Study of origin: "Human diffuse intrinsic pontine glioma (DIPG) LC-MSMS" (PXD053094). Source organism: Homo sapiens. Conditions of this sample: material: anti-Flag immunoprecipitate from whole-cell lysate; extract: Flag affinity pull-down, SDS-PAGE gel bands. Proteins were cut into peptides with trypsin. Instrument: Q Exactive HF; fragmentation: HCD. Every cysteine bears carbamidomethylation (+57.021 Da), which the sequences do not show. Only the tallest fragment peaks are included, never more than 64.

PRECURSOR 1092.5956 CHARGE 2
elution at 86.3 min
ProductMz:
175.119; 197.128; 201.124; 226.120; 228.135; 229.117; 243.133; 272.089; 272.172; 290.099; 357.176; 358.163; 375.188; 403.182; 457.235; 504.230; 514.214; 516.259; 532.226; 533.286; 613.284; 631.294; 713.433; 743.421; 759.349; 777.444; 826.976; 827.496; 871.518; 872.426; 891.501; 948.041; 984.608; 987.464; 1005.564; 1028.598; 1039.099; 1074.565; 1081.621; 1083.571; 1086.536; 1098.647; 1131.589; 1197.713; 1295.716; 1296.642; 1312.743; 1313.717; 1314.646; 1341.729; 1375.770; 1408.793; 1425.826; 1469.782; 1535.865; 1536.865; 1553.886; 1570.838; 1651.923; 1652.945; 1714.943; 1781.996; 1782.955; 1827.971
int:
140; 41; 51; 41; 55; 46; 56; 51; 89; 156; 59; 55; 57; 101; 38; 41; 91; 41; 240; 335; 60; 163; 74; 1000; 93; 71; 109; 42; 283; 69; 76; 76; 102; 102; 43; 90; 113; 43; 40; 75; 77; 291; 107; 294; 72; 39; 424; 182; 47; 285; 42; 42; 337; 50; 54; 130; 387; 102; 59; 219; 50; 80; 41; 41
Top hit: SSDLEVQLDVNLKPLPFNR [99%]
PTMs: none; Chemical formula: C97H158N26O31; Calculated mass: 2183.1586 Da; Mass error: +8.2 ppm; Matched intensity: 78%; Precursor neutral mass: 2183.177 Da; Order not shown by the fragments: P14-L15, P16-N18
Assignments: [(175.119, "y1"), (201.124, "int. DL-CO"), (228.135, "int. VQ"), (229.117, "int. DL"), (243.133, "int. LE"), (272.089, "b3-H2O"), (290.099, "b3"), (357.176, "int. EVQ"), (358.163, "int. DLE"), (375.188, "a4"), (403.182, "b4"), (504.230, "a5"), (514.214, "b5-H2O"), (516.259, "y4-NH3"), (532.226, "b5"), (533.286, "y4"), (613.284, "b6-H2O"), (631.294, "b6"), (743.421, "y6"), (759.349, "b7"), (777.444, "y13²⁺"), (826.976, "y14²⁺"), (871.518, "y7"), (891.501, "y15²⁺"), (948.041, "y16²⁺"), (984.608, "y8"), (987.464, "b9"), (1005.564, "y17²⁺"), (1081.621, "y9-NH3"), (1086.536, "b10"), (1098.647, "y9"), (1197.713, "y10"), (1295.716, "y11-NH3"), (1296.642, "b12-NH3"), (1312.743, "y11"), (1408.793, "y12-NH3"), (1425.826, "y12"), (1535.865, "y13-H2O"), (1536.865, "y13-NH3"), (1553.886, "y13"), (1652.945, "y14"), (1781.996, "y15")]